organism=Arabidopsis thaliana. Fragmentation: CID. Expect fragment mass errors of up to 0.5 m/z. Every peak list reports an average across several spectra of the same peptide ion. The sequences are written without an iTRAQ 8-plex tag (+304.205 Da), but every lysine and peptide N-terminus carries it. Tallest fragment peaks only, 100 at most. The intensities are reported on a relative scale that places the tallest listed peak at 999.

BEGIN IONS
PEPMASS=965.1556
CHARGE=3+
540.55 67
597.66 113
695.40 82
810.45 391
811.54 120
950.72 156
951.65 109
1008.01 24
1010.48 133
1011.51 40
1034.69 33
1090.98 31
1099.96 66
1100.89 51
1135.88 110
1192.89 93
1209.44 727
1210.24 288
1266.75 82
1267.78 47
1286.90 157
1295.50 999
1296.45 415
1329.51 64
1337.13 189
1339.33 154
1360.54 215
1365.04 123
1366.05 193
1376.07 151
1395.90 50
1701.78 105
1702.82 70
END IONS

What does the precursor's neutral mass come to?
A neutral mass of 2892.445 Da follows from (m/z − 1.00728) × 3.

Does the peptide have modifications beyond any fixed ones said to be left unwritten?
No, nothing to report.

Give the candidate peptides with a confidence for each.
1) GDFADEASATTESDIEETLKR (near certain)

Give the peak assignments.
ion	m/z
y6++	540.55
b4	695.40
b5	810.45
b5 isotope	811.54
y5	950.72
y5 isotope	951.65
b7	1010.48
b7 isotope	1011.51
y17-H2O++	1090.98
y17++	1099.96
y18++	1135.88
y7	1192.89
y19++	1209.44
y20++	1266.75
b20++	1360.54
b14	1701.78
b14 isotope	1702.82

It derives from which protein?
Phosphoenolpyruvate carboxylase 2 (PPC2, Q5GM68), residues 125 to 145.

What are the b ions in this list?
b4, b5, b7, b14 and b20.